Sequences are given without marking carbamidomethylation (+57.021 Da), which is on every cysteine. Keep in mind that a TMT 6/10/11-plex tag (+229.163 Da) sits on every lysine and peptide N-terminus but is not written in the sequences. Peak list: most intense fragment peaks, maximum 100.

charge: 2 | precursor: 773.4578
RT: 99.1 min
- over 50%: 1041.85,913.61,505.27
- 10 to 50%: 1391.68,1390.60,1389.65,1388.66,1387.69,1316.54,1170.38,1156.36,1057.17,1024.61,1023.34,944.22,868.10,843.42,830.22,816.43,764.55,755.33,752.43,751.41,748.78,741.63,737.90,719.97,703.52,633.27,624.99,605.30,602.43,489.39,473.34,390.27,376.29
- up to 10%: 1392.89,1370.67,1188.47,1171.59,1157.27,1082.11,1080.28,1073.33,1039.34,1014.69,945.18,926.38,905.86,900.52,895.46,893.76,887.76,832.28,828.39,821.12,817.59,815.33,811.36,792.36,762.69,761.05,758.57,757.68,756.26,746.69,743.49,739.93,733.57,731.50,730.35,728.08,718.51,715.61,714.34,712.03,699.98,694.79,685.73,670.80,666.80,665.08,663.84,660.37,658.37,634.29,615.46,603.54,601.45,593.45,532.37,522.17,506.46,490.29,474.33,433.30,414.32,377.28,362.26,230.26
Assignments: y1 (376.29), y2 (489.39), y3 (602.43), y4 (703.52), y5 (816.43), y6 (913.61), y7 (1041.85), b1 (390.27), b2 (505.27), b3 (633.27), b4 (730.35), b5 (843.42), b6-18 (926.38), a1 (362.26), a3 (605.30), precursor-18^2 (764.55), y1+i (377.28), y2+i (490.29), b2+i (506.46), y3+i (603.54), b3+i (634.29), b4+i (731.50), y5+i (817.59)
Candidate: CDQPLTLLK
Probability correct: 99%
Modified residues: only the fixed ones | Molecular formula: C63[13C]8H122N14[15N]2O19S | Mass error: +0.6 ppm | Share of listed intensity explained: 43% | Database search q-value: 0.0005 | Source protein: Protein-L-histidine N-pros-methyltransferase (METTL9, Q9H1A3) | Protein positions: 215-223 | Species: Homo sapiens | Order not fixed by the main ion series: none

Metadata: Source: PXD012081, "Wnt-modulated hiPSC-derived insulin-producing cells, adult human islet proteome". organism=Homo sapiens. Cleavage enzyme: trypsin. Tandem mass spectra were obtained on Orbitrap Fusion by means of CID fragmentation. Fragment m/z values are accurate only to about 0.5.